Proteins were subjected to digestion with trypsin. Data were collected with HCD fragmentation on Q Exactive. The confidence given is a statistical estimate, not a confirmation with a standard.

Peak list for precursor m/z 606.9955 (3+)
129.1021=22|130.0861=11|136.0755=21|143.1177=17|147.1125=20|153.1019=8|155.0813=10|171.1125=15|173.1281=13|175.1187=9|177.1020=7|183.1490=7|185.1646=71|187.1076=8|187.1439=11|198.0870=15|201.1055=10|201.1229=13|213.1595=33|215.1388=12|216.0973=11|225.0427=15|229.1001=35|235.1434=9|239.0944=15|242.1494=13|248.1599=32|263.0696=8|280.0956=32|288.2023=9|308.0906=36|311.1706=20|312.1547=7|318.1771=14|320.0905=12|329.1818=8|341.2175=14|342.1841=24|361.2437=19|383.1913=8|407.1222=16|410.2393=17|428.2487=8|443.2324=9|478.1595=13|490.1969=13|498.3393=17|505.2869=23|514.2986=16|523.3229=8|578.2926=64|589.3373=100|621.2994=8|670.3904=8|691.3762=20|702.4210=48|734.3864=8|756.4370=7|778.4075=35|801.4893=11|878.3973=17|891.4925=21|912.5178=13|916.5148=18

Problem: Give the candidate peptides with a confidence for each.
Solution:
- VIQSIASGM[+15.9949]DVLPMITK (prob. 99%)

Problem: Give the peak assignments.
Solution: y1 (147.1125), y2 (248.1599), y3 (361.2437), y5 (589.3373), y6 (702.4210), y7 (801.4893), y8 (916.5148), b2 (213.1595), b3 (341.2175), b4 (428.2487), y1-H2O (129.1021), y1-NH3 (130.0861), b4-H2O (410.2393), b5-H2O (523.3229), a2 (185.1646), int ASG-H2O (198.0870), int ASG (216.0973), int IQS-H2O (311.1706), int GM[+15.9949]D (320.0905), int IQS (329.1818), int LPM (342.1841), int SGM[+15.9949]D (407.1222), int PMIT (443.2324)

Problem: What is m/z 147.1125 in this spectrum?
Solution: The peak at m/z 147.1125 is the ion y1, which here means the last residue (K), charge 1+.

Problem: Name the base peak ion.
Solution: The signal at m/z 589.3373 is annotated y5: the last 5 residues (PMITK), charge 1+.